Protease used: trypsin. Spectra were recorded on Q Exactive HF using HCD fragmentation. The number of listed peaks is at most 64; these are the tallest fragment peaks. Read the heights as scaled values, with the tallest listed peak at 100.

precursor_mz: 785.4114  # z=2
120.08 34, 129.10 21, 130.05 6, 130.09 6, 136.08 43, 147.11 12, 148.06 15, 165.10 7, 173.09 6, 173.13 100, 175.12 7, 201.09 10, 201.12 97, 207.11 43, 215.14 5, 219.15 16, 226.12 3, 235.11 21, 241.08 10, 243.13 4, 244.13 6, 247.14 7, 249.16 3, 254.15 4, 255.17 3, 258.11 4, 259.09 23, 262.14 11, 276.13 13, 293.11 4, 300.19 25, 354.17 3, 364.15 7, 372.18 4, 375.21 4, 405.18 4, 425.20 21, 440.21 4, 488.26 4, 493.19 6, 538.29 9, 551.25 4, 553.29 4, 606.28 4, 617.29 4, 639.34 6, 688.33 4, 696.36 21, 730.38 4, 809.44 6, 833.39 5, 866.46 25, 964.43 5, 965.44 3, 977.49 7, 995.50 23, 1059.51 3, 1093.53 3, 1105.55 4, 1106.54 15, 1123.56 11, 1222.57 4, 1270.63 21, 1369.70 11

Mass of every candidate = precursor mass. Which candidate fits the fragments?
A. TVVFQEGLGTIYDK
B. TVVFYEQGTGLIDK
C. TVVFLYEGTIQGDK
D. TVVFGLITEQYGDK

A = TVVFQEGLGTIYDK. In terms of matched b and y ions, the counts are 14 for A, 7 for B, 7 for C and 7 for D.

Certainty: very high
Ions assigned: 120.08 -> immonium F, 129.10 -> y1-H2O, 130.09 -> y1-NH3, 136.08 -> immonium Y, 147.11 -> y1, 173.13 -> a2, 201.12 -> b2, 215.14 -> int TI, 219.15 -> int VF-CO, 244.13 -> y2-H2O, 247.14 -> int VF, 258.11 -> int QE, 262.14 -> y2, 276.13 -> int FQ, 300.19 -> b3, 405.18 -> int FQE, 425.20 -> y3, 538.29 -> y4, 639.34 -> y5, 696.36 -> y6, 809.44 -> y7, 866.46 -> y8, 977.49 -> y9-H2O, 995.50 -> y9, 1105.55 -> y10-H2O, 1106.54 -> y10-NH3, 1123.56 -> y10, 1270.63 -> y11, 1369.70 -> y12